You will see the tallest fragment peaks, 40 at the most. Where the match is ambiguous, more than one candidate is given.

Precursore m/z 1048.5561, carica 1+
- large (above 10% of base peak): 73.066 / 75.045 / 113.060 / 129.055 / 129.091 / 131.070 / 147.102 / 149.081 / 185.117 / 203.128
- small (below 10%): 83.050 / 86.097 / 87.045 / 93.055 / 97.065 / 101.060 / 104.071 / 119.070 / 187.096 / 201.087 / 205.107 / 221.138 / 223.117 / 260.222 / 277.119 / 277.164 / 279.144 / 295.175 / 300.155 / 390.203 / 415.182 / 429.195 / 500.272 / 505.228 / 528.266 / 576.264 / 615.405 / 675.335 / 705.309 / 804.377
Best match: AEVDIFELL
Reliability: probable, 90%
Modified residues: none
Molecular formula: C49H77N9O16
Mass error: -0.0 ppm
Intensity explained: 8%
Cleavages seen: 6 of 8
Organism: Homo sapiens
Precursor neutral mass: 1047.549 Da
Order taken from the database: A1-E2
Explained peaks: [(415.18, "b4"), (528.27, "b5"), (201.09, "b2"), (804.38, "b7"), (86.10, "imm L/I"), (500.27, "a5"), (300.16, "b3"), (675.34, "b6")]

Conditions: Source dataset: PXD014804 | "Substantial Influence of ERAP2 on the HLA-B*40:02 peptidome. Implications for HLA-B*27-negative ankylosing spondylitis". Organism(s): Homo sapiens. Conditions of this sample: strain: HMy2.C1R transfected with HLA-B*40:02; material: B lymphoblastoid cells; extract: HLA class I-bound peptides (W6/32 immunoaffinity, acid elution). Prep note: protease digestion skipped. The mass spectrometer used was Q Exactive, with HCD as the fragmentation method.